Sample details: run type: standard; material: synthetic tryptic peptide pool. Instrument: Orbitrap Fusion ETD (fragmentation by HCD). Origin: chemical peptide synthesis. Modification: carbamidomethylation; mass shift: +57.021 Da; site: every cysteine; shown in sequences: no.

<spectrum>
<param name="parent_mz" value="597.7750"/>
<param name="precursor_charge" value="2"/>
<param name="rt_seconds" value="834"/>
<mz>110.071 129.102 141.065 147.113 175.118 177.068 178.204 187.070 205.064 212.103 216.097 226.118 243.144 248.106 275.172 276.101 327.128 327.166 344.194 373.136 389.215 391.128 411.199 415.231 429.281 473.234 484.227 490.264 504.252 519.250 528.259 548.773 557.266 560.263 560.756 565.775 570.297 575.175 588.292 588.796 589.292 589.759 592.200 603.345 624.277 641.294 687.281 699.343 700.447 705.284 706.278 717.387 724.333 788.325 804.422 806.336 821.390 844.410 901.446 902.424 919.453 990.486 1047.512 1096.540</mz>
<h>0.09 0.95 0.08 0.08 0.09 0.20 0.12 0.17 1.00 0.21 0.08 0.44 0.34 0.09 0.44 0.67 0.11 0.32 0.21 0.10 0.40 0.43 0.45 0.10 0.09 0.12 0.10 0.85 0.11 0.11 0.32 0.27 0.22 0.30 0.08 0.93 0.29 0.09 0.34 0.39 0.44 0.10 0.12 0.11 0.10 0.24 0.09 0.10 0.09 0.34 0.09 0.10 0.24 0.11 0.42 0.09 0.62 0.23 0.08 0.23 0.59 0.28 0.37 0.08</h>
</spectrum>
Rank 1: M[Oxidation]GADSNITNKAG
Probability: 99%
Mods: oxidation on M1 | Formula: C46H79N15O20S | Error: +0.7 ppm | Explained intensity: 60% | Measured neutral mass: 1193.535 Da | Termini: one end was not made by the enzyme
Fragment annotation:
b2-CH4SO	141.065
a2	177.068
int. AD	187.070
b2	205.064
b3-CH4SO	212.103
int. TN	216.097
int. NK	243.144
a3	248.106
y3	275.172
b3	276.101
b4-CH4SO	327.128
int. TNK	344.194
y4	389.215
b4	391.128
int. TNKA	415.231
y5-NH3	473.234
y5	490.264
b11++	560.263
b11++ M+1	560.756
parent-CH4SO++	565.775
b6-NH3	575.175
b6	592.200
y6	603.345
b7-CH4SO	641.294
b7-H2O	687.281
b7	705.284
b7 M+1	706.278
y7	717.387
b8-H2O	788.325
y8	804.422
b8	806.336
y9-H2O	901.446
y9-NH3	902.424
y9	919.453
y10	990.486
y11	1047.512